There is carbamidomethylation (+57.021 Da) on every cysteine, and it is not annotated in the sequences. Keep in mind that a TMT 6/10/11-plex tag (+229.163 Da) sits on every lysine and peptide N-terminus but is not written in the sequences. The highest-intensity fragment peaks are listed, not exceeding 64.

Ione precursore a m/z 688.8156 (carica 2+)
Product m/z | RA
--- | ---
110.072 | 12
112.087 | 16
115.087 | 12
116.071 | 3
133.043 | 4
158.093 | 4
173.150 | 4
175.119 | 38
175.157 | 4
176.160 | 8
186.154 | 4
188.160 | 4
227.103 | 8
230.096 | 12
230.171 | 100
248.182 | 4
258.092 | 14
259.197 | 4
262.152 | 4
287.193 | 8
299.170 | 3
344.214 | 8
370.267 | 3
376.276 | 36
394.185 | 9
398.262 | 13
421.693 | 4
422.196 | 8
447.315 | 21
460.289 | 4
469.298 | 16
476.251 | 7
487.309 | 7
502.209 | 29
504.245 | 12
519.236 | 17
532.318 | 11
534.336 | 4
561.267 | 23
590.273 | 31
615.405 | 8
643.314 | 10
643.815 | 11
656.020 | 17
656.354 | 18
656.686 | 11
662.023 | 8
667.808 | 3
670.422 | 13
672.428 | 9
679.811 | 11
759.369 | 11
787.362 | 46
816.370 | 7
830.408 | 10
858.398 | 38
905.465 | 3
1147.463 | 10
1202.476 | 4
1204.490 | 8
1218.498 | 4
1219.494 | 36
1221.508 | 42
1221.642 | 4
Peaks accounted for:
y1+ +R	175.119
y2+ +S	262.152
y4+ +PC	519.236
y5+ +A	590.273
y7+ +PE	816.370
b1+ +G	287.193
b2+ +G	344.214
b3+ +C	504.245
b4+ +G	561.267
b6+ +PE	787.362
b7+ +A	858.398
y1-NH3+	158.093
y4-NH3+	502.209
a1+	259.197
a3+	476.251
a6+	759.369
a7+	830.408
p-H2O++	679.811
imm R-NH3	112.087
imm C(cam)	133.043
intact tag	230.171
Peptide matches:
1) GGCGPEAPCSR (0.99)
Molecular formula: C51[13C]4H90N17[15N]O19S2; Theoretical neutral mass: 1375.6176 Da; Precursor mass error: -0.7 ppm; Share of listed intensity explained: 49%; Bonds covered: 8 of 10; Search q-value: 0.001; Protein: TRIO and F-actin binding protein b (triobpb, A0A669BJW1); Protein positions: 279-289; Organism: Oreochromis niloticus; Measured neutral mass: 1375.617 Da; Order not shown by the fragments: P5-E6, P8-C9

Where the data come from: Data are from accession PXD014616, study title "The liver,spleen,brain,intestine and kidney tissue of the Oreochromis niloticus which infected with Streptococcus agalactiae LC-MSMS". Species: Oreochromis niloticus niloticus. Sample conditions: fraction: 5. Proteins were subjected to digestion with trypsin. Note that the data were acquired on Q Exactive with HCD fragmentation.